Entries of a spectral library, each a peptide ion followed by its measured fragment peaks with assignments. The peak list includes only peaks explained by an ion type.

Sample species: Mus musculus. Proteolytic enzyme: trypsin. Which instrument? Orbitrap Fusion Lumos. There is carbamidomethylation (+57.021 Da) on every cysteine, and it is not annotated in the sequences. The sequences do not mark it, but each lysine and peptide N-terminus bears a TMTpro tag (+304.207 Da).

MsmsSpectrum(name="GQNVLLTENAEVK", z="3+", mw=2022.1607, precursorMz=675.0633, mz_values=[604.340, 703.408, 451.322, 816.493, 550.392, 490.296, 679.435, 305.216, 929.576, 362.237, 750.471, 864.514, 345.141, 197.130, 231.098, 226.083, 186.088, 315.129, 788.497, 215.140, 102.055, 203.104, 244.094, 158.093, 416.177], intensity_values=[999, 941, 670, 491, 346, 210, 200, 159, 121, 97, 97, 91, 69, 60, 57, 57, 54, 53, 50, 48, 45, 43, 40, 40, 34], label=["b3", "b4", "y1", "b5", "y2", "b2", "y3", "whole tag", "b6", "b1", "y4", "y5", "int. TEN", "int. LT-H2O", "int. TE", "int. EN-H2O", "int. NA", "int. ENA", "a5", "int. LT", "imm. E", "int. TE-CO", "int. EN", "int. NA-CO", "int. TENA"])
Confidence: very strong

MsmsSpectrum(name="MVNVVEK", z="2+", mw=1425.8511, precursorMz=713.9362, mz_values=[451.323, 748.435, 305.217, 649.374, 535.326, 976.545, 580.366, 436.257, 408.257], intensity_values=[999, 671, 663, 536, 496, 434, 373, 304, 253], label=["y1", "b4", "whole tag", "b3", "b2", "b6", "y2", "b1", "a1"])
Confidence: very strong